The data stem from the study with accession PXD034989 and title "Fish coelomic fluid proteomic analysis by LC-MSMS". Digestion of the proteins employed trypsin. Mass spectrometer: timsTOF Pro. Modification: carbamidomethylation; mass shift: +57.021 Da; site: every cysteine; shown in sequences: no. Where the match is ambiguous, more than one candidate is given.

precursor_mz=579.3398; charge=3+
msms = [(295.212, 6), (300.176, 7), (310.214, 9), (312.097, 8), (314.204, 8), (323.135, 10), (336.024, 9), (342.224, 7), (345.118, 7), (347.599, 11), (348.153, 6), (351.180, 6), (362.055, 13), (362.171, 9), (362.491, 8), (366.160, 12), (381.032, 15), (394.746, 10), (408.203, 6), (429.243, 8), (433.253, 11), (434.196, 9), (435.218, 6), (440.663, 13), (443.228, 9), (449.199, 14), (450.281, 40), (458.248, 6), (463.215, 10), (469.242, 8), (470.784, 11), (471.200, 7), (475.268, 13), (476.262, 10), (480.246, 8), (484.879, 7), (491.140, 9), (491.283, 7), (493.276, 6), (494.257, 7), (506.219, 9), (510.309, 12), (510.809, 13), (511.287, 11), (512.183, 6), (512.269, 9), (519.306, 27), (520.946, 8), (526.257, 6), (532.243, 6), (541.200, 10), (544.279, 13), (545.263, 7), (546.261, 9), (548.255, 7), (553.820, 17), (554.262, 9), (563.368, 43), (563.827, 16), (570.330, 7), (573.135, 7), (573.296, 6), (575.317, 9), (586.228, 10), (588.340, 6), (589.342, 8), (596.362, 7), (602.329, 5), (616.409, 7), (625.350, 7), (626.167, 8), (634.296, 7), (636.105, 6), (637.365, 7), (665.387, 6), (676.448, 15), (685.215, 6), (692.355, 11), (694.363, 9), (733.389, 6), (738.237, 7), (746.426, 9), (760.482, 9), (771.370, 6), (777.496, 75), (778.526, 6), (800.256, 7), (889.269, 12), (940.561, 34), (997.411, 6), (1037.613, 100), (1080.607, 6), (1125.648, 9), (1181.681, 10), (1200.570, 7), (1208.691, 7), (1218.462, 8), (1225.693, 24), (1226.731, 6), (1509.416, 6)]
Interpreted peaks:
348.153	int(SPY)
362.171	int(PYT)
433.253	y3-NH3
449.199	int(TSPY)
450.281	y3
470.784	y7++
491.283	int(YTIL)
510.309	y8-H2O++
510.809	y8-H2O++ isotope
519.306	y8++
553.820	y9-H2O++
563.368	y4
588.340	int(PYTIL)
676.448	y5
777.496	y6
940.561	y7
1037.613	y8
1225.693	y10
Likeliest peptide: GIQIVTSPYTILFKR, 99%
Calculated mass: 1735.0032 Da | Mass error: -3.3 ppm | Share of listed intensity explained: 41% | Bond coverage: 7 of 14 | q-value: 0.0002 | Measured neutral mass: 1734.998 Da | Order not shown by the fragments: G1-V5, T6-S7, F13-R15